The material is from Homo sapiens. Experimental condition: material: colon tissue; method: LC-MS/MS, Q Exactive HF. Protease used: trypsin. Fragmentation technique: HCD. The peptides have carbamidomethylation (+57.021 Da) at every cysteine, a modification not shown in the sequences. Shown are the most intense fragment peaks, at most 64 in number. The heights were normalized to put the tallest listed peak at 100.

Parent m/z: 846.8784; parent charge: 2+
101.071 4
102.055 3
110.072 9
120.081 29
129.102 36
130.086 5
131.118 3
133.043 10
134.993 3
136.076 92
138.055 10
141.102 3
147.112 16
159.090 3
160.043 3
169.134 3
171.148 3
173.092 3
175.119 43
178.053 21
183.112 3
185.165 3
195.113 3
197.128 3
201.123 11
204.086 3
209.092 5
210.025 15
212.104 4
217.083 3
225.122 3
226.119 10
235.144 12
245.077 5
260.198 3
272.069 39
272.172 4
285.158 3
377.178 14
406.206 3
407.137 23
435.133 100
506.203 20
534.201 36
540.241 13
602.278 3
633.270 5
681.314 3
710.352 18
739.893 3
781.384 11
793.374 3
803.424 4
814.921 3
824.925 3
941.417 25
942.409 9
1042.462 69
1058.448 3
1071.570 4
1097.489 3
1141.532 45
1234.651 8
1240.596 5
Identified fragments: 175.119 is y1+, 377.178 is y3+, 540.241 is y4+, 710.352 is y6+, 781.384 is y7+, 941.417 is y8+, 1042.462 is y9+, 1141.532 is y10+, 1240.596 is y11+, 272.069 is b2-NH3+, 435.133 is b3-NH3+, 534.201 is b4-NH3+, 633.270 is b5-NH3+, 133.043 is a1+, 183.112 is int(VT-H2O), 201.123 is int(VT), 101.071 is imm(Q), 136.076 is imm(Y)
Putative peptide: CQYVVTCAGLYSDR with an M+1 precursor
Conf.: fairly high, 90%
PTMs: only the fixed ones | Elemental formula: C71H110N20O24S2